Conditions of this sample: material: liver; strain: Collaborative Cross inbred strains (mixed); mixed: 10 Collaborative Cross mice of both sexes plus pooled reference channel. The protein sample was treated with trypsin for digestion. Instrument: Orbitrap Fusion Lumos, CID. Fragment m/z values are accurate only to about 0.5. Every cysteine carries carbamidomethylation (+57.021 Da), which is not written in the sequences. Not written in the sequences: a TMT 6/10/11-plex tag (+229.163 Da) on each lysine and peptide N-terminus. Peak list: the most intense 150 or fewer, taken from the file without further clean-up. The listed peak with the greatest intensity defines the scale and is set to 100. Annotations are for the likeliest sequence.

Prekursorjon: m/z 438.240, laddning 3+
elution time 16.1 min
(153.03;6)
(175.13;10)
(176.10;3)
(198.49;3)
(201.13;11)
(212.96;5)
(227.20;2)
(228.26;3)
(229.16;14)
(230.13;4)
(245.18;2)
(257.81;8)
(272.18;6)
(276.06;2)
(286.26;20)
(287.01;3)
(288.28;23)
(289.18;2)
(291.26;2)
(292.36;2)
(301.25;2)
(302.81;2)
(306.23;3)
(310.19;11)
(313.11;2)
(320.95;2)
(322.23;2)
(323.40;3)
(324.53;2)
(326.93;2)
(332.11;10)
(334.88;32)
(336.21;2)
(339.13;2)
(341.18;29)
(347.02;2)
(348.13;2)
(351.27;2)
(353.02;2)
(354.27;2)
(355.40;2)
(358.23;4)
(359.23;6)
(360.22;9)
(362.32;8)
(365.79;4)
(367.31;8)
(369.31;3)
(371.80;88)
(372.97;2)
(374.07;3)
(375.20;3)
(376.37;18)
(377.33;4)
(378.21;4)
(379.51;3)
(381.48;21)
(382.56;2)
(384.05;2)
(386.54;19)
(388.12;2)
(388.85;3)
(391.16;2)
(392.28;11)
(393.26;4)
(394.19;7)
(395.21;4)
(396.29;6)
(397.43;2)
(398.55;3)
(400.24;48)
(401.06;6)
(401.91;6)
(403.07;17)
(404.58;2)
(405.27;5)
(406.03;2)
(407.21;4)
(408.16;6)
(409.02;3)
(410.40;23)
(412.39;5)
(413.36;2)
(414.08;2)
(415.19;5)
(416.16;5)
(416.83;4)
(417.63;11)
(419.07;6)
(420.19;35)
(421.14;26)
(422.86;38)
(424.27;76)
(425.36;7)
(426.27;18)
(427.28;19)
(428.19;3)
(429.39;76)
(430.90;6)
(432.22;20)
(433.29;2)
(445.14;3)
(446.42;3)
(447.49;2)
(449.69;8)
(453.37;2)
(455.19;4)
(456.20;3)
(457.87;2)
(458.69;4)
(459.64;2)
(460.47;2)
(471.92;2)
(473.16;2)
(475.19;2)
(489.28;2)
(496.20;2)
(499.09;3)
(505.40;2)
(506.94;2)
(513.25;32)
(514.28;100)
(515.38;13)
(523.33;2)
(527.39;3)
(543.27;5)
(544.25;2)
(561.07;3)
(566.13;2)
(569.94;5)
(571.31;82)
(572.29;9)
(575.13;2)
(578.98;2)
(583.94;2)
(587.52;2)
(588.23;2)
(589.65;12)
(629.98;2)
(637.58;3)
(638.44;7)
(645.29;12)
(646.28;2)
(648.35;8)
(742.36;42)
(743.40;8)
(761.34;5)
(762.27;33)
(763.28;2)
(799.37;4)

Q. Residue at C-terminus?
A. The residue is arginine (R).

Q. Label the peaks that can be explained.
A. 175.13 (y(1)+), 257.81 (y(4)++), 286.26 (b(3)++), 288.28 (y(2)+), 334.88 (b(4)++), 371.80 (y(6)++), 396.29 (a(2)+), 400.24 (b(5)++), 424.27 (b(2)+), 425.36 (b(2)+ iso1), 432.22 (prec-H2O+++), 513.25 (b(7)++), 514.28 (y(4)+), 515.38 (y(4)+ iso1), 543.27 (a(3)+), 571.31 (b(3)+), 572.29 (b(3)+ iso1), 645.29 (y(5)+), 646.28 (y(5)+ iso1), 742.36 (y(6)+), 743.40 (y(6)+ iso1), 799.37 (b(5)+)

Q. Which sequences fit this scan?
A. GHFPMPELR (99%)

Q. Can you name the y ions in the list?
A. y1, y2, y4, y5 and y6.

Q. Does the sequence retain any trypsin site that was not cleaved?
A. No, none.

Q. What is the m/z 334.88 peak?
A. At m/z 334.88 the ion is b(4)++, which denotes the first 4 residues (GHFP), charge 2+.